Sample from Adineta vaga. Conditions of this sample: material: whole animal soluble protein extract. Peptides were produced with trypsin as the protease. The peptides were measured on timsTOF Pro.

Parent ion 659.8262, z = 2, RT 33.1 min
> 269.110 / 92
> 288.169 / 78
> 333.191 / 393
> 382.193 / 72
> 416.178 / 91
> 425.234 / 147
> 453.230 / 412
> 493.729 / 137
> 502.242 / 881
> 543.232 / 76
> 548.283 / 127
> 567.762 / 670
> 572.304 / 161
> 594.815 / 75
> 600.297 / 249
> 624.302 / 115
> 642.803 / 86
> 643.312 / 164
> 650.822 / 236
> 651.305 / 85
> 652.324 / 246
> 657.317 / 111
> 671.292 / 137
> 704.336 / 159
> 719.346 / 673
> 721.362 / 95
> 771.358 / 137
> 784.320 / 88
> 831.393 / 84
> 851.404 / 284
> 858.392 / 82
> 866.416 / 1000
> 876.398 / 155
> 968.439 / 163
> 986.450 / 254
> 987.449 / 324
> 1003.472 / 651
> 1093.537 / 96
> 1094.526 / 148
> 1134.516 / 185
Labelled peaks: 333.191 [y2] | 382.193 [int. IMH] | 425.234 [a4] | 453.230 [b4] | 493.729 [b9++] | 502.242 [y8++] | 548.283 [y4] | 567.762 [y9++] | 572.304 [a5] | 600.297 [b5] | 624.302 [y10++] | 650.822 [prec-H2O++] | 651.305 [prec-NH3++] | 657.317 [b6] | 719.346 [y6] | 771.358 [b7] | 858.392 [b8] | 866.416 [y7] | 968.439 [b9-H2O] | 986.450 [b9] | 1003.472 [y8] | 1134.516 [y9]
Likeliest peptide: AIMHFGNSQWK, probability 99%
Molecular formula: C60H87N17O15S | Calculated mass: 1317.6288 Da | Matched intensity: 74% | Backbone bonds with an ion: 9 of 10 | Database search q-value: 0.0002 | Observed mass: 1317.638 Da | Peptide ends: one end was not made by the enzyme